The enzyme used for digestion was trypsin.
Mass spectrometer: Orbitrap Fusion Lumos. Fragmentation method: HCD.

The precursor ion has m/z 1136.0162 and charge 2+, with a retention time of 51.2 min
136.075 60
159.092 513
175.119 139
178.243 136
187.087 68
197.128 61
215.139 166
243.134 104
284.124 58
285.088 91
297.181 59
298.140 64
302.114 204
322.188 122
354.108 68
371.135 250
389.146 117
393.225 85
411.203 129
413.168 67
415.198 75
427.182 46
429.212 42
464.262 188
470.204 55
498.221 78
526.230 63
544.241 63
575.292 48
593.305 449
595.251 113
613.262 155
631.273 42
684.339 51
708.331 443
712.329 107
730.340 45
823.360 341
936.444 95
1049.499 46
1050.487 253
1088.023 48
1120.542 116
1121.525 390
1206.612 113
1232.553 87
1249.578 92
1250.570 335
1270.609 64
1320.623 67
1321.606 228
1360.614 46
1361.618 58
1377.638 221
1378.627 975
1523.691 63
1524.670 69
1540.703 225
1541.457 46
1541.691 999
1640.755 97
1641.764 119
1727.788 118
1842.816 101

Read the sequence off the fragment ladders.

The precursor's neutral mass is 2270.018 Da, given m/z 1136.0162 and charge 2+.

y ladder, starting at 19.018 for water plus a proton, read from the C-terminus:
y1 175.119: +156.101 = R
y2 322.188: +147.069 = F
y3 393.225: +71.037 = A
y4 464.262: +71.037 = A
y5 593.305: +129.043 = E
y6 708.331: +115.026 = D
y7 823.360: +115.029 = a mass that would fit D
y8 936.444: +113.084 = L/I
y9 1050.487: +114.043 = N
y10 1121.525: +71.038 = A
y11 1250.570: +129.045 = E
y12 1321.606: +71.036 = A
y13 1378.627: +57.021 = G
y14 1541.691: +163.064 = Y
y15 1640.755: +99.064 = V
y16 1727.788: +87.033 = S
y17 1842.816: +115.028 = D
Between the last y ion and the whole peptide (MH+): 428.21 = a gap, left open

b series, read from the N-terminus, beginning at a proton (1.007):
b2 243.134: +242.127 = a gap, perhaps E + L/I, or K + N
b3 429.212: +186.078 = W
b4 544.241: +115.029 = D
b5 631.273: +87.032 = S
b6 730.340: +99.067 = V

These steps get as far as {242.127}WDSVYGAEANL{115.029}DEAAFR, leaving the gaps open. Any L could be I.

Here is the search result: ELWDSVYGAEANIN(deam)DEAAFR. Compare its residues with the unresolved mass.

Gap 242.127 -> EL (242.127)
Gap 115.029 -> N(deam) (115.027)
The peptide's calculated mass is 2270.013 Da.

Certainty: almost certain
Labelled peaks: {"y14": 1541.69, "y13": 1378.63, "imm W": 159.09, "y5": 593.31, "y6": 708.33, "y10": 1121.53, "y7": 823.36, "y11": 1250.57, "y9": 1050.49, "WDS-H2O internal": 371.14, "y12": 1321.61, "WD internal": 302.11, "y4": 464.26, "a2": 215.14, "b5-H2O": 613.26, "y1": 175.12, "b3-H2O": 411.20, "y2": 322.19, "y15 13C": 1641.76, "y16": 1727.79, "WDS internal": 389.15, "b6-H2O": 712.33, "b2": 243.13, "y17": 1842.82, "y15": 1640.76, "y8": 936.44, "y11-H2O": 1232.55, "y3": 393.23, "LWD internal": 415.20, "y14-NH3": 1524.67, "b4-H2O": 526.23, "y14-H2O": 1523.69, "b4": 544.24, "imm Y": 136.08, "y13-H2O 13C": 1361.62, "y5-H2O": 575.29, "y13-H2O": 1360.61, "b6": 730.34, "b3": 429.21, "b5": 631.27}